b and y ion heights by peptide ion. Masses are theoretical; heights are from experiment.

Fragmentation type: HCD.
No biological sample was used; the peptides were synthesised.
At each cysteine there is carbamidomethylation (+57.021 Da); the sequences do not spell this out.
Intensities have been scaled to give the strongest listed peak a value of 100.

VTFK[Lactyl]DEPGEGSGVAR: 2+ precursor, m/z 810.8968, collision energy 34
829.416[100.0] [y9]
1073.486[49.6] [y11]
958.459[31.1] [y10]
1273.602[18.5] [y12]
175.119[15.9] [y1]
546.299[15.2] [y6]
348.192[14.1] [b3]
1420.670[8.3] [y13]
201.123[7.7] [b2]
1075.494[6.6] [b9]
732.363[6.3] [y8]
246.156[4.6] [y2]
402.246[3.7] [y4]
675.342[3.0] [y7]
548.308[2.3] [b4]
663.335[1.9] [b5]

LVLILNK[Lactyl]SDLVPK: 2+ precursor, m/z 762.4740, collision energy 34
213.160[100.0] [b2]
244.166[80.8] [y2]
326.244[77.3] [b3]
147.113[40.7] [y1]
1085.620[37.0] [y9]
972.536[26.9] [y8]
658.377[18.0] [y6]
1198.704[14.7] [y10]
439.328[13.4] [b4]
343.234[11.9] [y3]
1311.788[10.8] [y11]
858.493[9.4] [y7]
1068.630[8.3] [b9]
571.345[5.1] [y5]

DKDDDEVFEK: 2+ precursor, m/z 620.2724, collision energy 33
996.416[100.0] [y8]
147.113[64.8] [y1]
423.224[46.6] [y3]
244.129[28.8] [b2]
276.155[28.1] [y2]
881.389[26.4] [y7]
766.362[19.4] [y6]
562.759[17.7] [y9²⁺]
817.321[15.9] [b7]
522.292[13.9] [y4]
718.253[13.8] [b6]
359.156[11.8] [b3]
589.210[9.9] [b5]
474.183[8.3] [b4]
651.335[8.1] [y5]

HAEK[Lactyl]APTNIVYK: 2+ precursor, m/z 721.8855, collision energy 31
209.103[100.0] [b2]
310.176[77.4] [y2]
147.113[66.5] [y1]
609.299[59.2] [b5]
517.767[43.0] [b9²⁺]
921.442[40.4] [b8]
834.472[37.0] [y7]
409.245[36.8] [y3]
1034.526[33.4] [b9]
1234.668[32.5] [y10]
1133.595[31.6] [b10]
905.509[31.0] [y8]
538.262[30.0] [b4]
338.146[20.8] [b3]
1305.705[11.5] [y11]
404.203[11.3] [b7²⁺]
461.225[11.1] [b8²⁺]
1296.658[10.9] [b11]
1105.625[8.0] [y9]
807.400[5.6] [b7]
522.329[4.8] [y4]
567.301[3.1] [b10²⁺]
636.372[2.4] [y5]
417.740[0.5] [y7²⁺]

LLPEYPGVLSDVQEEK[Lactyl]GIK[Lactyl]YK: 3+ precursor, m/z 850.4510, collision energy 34
680.398[100.0] [y5]
147.113[89.4] [y1]
510.292[77.2] [y3]
310.176[50.5] [y2]
1138.599[45.9] [y8]
880.514[44.7] [y6]
1009.556[34.6] [y7]
1266.658[21.8] [y9]
227.175[20.3] [b2]
453.271[11.7] [b4]

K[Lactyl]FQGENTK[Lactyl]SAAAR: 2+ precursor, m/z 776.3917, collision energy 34
1076.533[100.0] [y10]
1204.592[77.5] [y11]
1077.521[43.1] [b8]
890.469[38.2] [y8]
776.426[35.1] [y7]
348.192[29.3] [b2]
475.262[28.6] [y5]
1351.660[25.2] [y12]
476.250[18.6] [b3]
675.378[17.1] [y6]
1019.512[16.1] [y9]
175.119[13.3] [y1]
388.230[12.6] [y4]
317.193[10.8] [y3]
246.156[8.4] [y2]
533.272[2.4] [b4]
662.314[1.2] [b5]
877.405[0.8] [b7]
602.799[0.7] [y11²⁺]

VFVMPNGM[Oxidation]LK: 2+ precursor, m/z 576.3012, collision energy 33
247.144[100.0] [b2]
675.349[81.3] [y6]
806.390[28.6] [y7]
346.213[28.5] [b3]
905.458[27.3] [y8]
338.178[15.4] [y6²⁺]
147.113[12.9] [y1]
260.197[6.4] [y2]
578.297[5.9] [y5]
464.254[5.8] [y4]
1052.527[3.7] [y9]
403.699[3.2] [y7²⁺]

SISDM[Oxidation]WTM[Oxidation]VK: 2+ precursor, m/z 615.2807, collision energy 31
147.113[100.0] [y1]
201.123[97.4] [b2]
1029.438[38.6] [y8]
393.217[31.5] [y3]
494.264[26.3] [y4]
680.344[23.1] [y5]
827.379[16.3] [y6]
942.406[13.8] [y7]
403.182[13.1] [b4]
246.181[11.4] [y2]
288.155[7.0] [b3]
550.218[6.0] [b5]
414.193[4.8] [y6²⁺]
837.345[1.7] [b7]